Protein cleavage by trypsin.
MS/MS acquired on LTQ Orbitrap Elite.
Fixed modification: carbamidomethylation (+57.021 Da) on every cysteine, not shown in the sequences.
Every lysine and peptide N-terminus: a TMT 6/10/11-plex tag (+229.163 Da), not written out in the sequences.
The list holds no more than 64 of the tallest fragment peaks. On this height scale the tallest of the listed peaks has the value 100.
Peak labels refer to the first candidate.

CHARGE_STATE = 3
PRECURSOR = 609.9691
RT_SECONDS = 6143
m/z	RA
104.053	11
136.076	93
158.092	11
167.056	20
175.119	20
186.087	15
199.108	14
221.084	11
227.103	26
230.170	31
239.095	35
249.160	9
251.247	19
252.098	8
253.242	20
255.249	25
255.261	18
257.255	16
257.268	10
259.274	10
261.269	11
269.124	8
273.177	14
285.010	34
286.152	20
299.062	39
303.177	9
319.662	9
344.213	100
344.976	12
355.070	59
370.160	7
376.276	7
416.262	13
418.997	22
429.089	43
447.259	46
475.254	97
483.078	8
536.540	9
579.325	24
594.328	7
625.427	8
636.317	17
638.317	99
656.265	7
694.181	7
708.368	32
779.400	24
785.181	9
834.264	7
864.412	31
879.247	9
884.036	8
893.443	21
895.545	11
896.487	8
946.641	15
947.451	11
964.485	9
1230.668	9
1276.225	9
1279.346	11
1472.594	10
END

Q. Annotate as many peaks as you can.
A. [(104.053, "imm M"), (136.076, "imm Y"), (158.092, "y1-NH3"), (175.119, "y1"), (186.087, "internal-AN"), (199.108, "internal-PE-CO"), (227.103, "internal-PE"), (230.170, "whole tag"), (286.152, "y2-NH3"), (303.177, "y2"), (344.213, "b1"), (416.262, "y3"), (447.259, "a2"), (475.254, "b2"), (579.325, "y4"), (638.317, "b3"), (708.368, "y5"), (779.400, "y6"), (864.412, "b5"), (893.443, "y7"), (947.451, "y8-NH3"), (964.485, "y8")]

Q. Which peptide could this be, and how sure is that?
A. NMYPEANAEYLQR (confident)

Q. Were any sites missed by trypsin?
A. No missed sites.